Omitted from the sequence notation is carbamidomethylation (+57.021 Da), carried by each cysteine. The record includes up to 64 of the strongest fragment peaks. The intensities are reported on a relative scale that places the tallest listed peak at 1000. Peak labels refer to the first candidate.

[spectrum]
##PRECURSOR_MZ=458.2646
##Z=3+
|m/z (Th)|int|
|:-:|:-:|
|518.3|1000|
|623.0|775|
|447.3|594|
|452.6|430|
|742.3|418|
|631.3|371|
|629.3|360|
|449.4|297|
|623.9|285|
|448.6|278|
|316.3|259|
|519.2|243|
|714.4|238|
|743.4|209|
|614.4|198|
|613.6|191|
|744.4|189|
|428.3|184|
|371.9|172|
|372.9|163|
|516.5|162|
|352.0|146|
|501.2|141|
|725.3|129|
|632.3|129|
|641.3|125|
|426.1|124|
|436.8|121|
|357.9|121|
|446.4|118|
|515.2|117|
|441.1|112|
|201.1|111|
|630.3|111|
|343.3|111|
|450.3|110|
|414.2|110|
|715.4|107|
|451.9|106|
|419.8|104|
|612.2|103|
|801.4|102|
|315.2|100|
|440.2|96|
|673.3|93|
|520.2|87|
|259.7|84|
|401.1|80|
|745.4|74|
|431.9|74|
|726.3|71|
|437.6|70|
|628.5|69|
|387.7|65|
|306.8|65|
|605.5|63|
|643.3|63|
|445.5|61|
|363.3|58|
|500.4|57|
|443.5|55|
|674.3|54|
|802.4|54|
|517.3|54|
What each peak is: {"y5²⁺": 259.7, "b6²⁺": 315.2, "y6²⁺": 316.3, "b7²⁺": 371.9, "y8²⁺": 436.8, "y4": 447.3, "precursor-H2O³⁺": 452.6, "y5-H2O": 500.4, "b5": 501.2, "y5": 518.3, "y5 isotope": 519.2, "y12²⁺": 623.0, "b6": 629.3, "b6 isotope": 630.3, "y6": 631.3, "y6 isotope": 632.3, "b7": 742.3, "b7 isotope": 743.4}
Peptide call: KGDTVQIIAGKDK
Confidence: very high
Mods: none; Molecular formula: C59H105N17O20; Precursor mass error: -0.2 ppm; Share of listed intensity explained: 51%; Bonds covered: 6 of 12; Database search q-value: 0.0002; Order taken from the database: G2-V5, G10-K13

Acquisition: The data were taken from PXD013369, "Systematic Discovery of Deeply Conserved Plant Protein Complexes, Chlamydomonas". The sample is from Chlamydomonas reinhardtii. Co-fractionation mass spectrometry (CF-MS) of Chlamydomonas reinhardtii native protein extracts, used to find conserved plant protein complexes. Whole-organism extract of strain UTEX 90 was separated by size exclusion and by ion exchange chromatography. An attempted nuclear extract of the cell-wall-less strain UTEX 2337 was separated by size exclusion. Each fraction was analysed by LC-MS/MS. Experimental condition: run type: fraction series; strain: UTEX 2337 (cell wall-less); material: whole cells; extract: nuclear extract (CelLytic PN kit); method: size exclusion fractionation (BioSep-SEC-s4000), Orbitrap Fusion; fraction: 14. The proteins were cleaved with trypsin. Fragments were measured at unit resolution, so match them within 0.5 m/z.